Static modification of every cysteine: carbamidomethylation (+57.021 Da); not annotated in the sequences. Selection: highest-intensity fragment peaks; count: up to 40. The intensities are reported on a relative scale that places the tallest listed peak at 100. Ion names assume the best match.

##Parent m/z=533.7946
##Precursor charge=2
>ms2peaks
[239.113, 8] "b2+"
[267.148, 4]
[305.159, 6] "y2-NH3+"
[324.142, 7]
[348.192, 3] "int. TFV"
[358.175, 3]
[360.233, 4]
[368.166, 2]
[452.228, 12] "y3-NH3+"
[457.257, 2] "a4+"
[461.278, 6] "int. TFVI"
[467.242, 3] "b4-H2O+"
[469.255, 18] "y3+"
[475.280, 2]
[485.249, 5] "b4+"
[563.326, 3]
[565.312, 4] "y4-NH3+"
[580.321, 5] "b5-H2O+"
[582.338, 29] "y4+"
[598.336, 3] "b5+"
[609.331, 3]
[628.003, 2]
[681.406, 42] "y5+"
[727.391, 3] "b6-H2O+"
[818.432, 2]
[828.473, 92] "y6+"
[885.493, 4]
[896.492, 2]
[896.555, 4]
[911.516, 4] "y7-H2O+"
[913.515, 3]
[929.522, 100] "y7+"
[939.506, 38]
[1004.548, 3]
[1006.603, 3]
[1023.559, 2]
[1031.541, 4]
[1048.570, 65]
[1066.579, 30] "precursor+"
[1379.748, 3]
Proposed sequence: HTFVIFFR
Certainty: almost certain
Alternatives: none found
PTMs: none; Precursor error: -1.3 ppm; Intensity explained: 70%; Cleavages seen: 5 of 7; Protein match: Fanconi anemia group D2 protein homolog (Fancd2, Q80V62); Protein positions: 1227-1234; Taxon: Mus musculus

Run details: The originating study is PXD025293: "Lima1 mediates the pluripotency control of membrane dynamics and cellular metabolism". This sample is of Mus musculus origin. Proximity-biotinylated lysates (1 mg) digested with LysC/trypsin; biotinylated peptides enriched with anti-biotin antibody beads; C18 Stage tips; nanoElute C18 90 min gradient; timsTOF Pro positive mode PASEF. Sample conditions: treatment: proximity-dependent biotinylation of Lima1 interactors; extract: anti-biotin antibody enrichment of biotinylated peptides. Proteolysis was carried out with trypsin. Spectra from timsTOF Pro. Peaks come from MaxQuant's processed lists, in which most multiply charged fragments are given as 1+.